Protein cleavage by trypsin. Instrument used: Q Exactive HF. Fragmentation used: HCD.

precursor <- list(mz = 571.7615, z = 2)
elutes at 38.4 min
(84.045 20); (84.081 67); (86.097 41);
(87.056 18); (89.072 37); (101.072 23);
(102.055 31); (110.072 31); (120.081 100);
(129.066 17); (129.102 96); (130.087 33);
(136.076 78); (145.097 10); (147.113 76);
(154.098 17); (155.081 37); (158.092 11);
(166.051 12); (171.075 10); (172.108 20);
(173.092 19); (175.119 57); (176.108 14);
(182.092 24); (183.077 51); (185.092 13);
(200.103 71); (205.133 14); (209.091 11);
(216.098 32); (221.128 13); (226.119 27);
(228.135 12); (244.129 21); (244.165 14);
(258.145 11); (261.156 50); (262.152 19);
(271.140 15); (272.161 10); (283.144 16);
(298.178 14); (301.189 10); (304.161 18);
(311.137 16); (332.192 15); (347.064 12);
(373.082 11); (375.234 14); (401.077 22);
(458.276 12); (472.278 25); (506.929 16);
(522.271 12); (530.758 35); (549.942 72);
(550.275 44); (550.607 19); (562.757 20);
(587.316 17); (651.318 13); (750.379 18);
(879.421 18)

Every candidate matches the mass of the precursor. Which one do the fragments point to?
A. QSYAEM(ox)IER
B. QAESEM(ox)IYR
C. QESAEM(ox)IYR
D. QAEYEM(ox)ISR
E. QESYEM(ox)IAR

It is D, QAEYEM(ox)ISR. b and y ions matched to peaks: 3 for A, 2 for B, 1 for C, 6 for D and 1 for E.

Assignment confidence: very strong, 99%
Fragment ions:
y1 175.119
y2 262.152
y3 375.234
y4 522.271
y5 651.318
b2 200.103
y1-NH3 158.092
y4-CH4SO 458.276
y5-CH4SO 587.316
y6-CH4SO 750.379
y7-CH4SO 879.421
b2-H2O 182.092
b2-NH3 183.077
b3-H2O 311.137
a1 101.072
a2 172.108
p-H2O++ 562.757
Imm-E-H2O 84.045
Imm-L/I 86.097
Imm-E 102.055
Imm-Y 136.076